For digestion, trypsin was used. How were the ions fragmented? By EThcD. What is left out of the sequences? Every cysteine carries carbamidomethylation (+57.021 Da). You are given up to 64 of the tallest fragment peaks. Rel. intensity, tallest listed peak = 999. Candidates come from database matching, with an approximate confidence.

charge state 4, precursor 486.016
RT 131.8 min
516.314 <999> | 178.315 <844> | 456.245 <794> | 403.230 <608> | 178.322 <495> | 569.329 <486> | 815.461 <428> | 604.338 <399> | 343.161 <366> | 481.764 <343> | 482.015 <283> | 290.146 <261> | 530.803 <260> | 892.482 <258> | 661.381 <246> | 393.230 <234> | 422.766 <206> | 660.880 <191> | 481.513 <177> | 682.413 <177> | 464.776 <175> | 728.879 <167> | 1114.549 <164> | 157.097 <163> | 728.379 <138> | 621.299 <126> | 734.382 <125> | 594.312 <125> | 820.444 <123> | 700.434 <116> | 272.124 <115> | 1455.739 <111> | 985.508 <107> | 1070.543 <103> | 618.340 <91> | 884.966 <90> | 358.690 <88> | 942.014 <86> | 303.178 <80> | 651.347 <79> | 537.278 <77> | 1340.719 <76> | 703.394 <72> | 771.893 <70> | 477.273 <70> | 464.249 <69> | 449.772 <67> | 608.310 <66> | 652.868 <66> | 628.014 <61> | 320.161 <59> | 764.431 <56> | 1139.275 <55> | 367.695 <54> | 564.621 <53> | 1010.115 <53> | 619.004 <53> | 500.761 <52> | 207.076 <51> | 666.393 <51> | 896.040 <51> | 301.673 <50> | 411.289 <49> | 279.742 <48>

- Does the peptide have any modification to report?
  None.

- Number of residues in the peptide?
  The peptide has 16 residues.

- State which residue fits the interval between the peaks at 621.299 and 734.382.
  The gap amounts to 113.083; the matching residue is leucine or isoleucine (L/I) at residue mass 113.084.

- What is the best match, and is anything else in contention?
  RESFTLFSELLDSIKR
Confidence: confident, 99%

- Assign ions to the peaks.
  422.766 is y7^2; 530.803 is y9^2; 604.338 is y10^2; 403.230 is y10^3; 660.880 is y11^2; 301.673 is z5^2; 652.868 is z11^2; 703.394 is z12^2; 820.444 is z14^2; 884.966 is z15^2; 621.299 is b5; 734.382 is b6; 367.695 is b6^2; 303.178 is c2; 537.278 is c4; 985.508 is c8; 1114.549 is c9; 1340.719 is c11; 1455.739 is c12; 728.379 is c12^2; 771.893 is c13^2; 892.482 is c15^2; 358.690 is b6-18^2; 481.513 is precursor-18^4; 481.764 is precursor-17^4; 482.015 is precursor-17^4+i; 661.381 is y11^2+i; 728.879 is c12^2+i

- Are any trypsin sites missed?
  2 left uncut: after R1 and K15.

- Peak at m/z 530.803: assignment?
  It is y9^2 at m/z 530.803: the last 9 residues (SELLDSIKR), charge 2+.

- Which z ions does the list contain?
  z5, z11, z12, z14 and z15.

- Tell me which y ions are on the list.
  y7, y9, y10 and y11.